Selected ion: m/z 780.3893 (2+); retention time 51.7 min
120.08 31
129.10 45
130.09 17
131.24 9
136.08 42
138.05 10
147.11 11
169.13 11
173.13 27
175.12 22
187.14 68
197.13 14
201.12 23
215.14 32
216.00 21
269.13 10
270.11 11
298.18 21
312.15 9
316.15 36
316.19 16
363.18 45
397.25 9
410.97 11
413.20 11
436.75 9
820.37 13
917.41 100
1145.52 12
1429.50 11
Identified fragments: y(9) (917.41) | a(2) (187.14) | y(3) (363.18) | int. TVD (316.15) | b(2) (215.14) | int. TV-CO (173.13) | int. TV (201.12) | y(1) (175.12) | b(3)-H2O (298.18) | b(3) (316.19) | b(2)-H2O (197.13) | y(8) (820.37) | y(11) (1145.52) | b(4)-H2O (397.25)
Sequence: TITVDIPGGVEDGMR 0.99
Chemical formula: C65H110N18O24S | Error: -1.3 ppm | Matched intensity: 62% | Backbone bonds with an ion: 7 of 14 | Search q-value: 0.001 | Observed mass: 1558.764 Da | Stretches of unproven order: T1-I2, D5-I6, G8-D12, G13-M14

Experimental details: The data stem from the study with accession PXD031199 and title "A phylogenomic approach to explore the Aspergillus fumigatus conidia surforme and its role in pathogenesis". Sample details: material: conidial surface peptides (trypsin shaving); medium: potato dextrose agar. Digestion: trypsin. The instrument used was Q Exactive HF.